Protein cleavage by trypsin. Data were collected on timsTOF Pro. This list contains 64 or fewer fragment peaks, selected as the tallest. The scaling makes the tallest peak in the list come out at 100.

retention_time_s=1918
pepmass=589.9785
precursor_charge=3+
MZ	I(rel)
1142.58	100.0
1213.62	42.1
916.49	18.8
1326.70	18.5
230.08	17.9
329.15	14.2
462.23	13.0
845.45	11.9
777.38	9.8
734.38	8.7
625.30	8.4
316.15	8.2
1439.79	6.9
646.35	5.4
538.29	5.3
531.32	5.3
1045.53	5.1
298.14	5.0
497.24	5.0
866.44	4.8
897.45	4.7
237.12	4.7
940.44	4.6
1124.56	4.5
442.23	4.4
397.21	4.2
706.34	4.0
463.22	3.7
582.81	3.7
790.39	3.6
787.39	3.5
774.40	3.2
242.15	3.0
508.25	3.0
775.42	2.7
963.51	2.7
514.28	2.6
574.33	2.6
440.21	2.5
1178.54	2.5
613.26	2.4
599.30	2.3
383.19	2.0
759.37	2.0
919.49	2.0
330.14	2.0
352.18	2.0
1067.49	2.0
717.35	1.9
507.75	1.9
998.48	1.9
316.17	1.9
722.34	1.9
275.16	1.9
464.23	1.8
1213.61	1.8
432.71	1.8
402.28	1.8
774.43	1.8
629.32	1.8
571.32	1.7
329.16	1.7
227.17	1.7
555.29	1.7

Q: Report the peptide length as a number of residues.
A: Peptide length = 16 residues.

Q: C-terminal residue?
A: K, lysine.

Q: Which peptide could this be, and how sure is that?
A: DNVLLAPEAAQDEVRK
Confidence: very strong

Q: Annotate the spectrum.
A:
ion	m/z
int LL	227.17
b2	230.08
int APE	298.14
b3	329.15
y3	402.28
b4	442.23
y4	531.32
b5-NH3	538.29
y5-NH3	629.32
y5	646.35
y6	774.40
y7	845.45
y8	916.49
y9	1045.53
y10-H2O	1124.56
y10	1142.58
y11	1213.62
y12	1326.70
y13	1439.79

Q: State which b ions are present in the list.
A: b2, b3 and b4.

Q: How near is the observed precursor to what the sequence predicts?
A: Compared with the calculated m/z (589.9794), the error amounts to -1.5 ppm.

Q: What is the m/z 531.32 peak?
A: m/z 531.32 corresponds to y4, i.e. the last 4 residues (EVRK), charge 1+.